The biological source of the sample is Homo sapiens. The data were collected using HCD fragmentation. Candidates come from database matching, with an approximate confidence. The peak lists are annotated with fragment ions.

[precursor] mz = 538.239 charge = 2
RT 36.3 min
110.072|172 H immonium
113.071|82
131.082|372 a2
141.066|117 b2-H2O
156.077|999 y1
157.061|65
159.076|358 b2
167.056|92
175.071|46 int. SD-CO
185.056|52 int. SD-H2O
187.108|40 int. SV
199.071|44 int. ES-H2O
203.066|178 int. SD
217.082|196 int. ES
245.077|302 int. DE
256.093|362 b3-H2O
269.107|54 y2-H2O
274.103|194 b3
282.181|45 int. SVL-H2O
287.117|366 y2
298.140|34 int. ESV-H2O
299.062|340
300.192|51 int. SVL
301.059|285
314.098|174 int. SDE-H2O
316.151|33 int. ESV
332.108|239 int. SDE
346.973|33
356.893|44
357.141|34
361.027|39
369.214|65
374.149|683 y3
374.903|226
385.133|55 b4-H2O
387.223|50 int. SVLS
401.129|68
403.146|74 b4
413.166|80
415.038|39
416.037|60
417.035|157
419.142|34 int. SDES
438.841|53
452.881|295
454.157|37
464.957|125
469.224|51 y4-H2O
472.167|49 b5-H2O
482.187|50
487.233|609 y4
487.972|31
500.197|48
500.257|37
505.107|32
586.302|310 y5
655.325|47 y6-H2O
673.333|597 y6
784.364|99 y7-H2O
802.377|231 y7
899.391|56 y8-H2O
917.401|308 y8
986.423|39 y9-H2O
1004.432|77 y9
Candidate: ASDESVLSMH [firm]
Mods: none
Formula: C43H70N12O18S
Calculated mass: 1074.4652 Da
Bond coverage: 9 of 9
From protein: Bifunctional epoxide hydrolase 2 (EPHX2, P34913)
Residues: 411-420
Taxon: Homo sapiens
Neutral mass: 1074.463 Da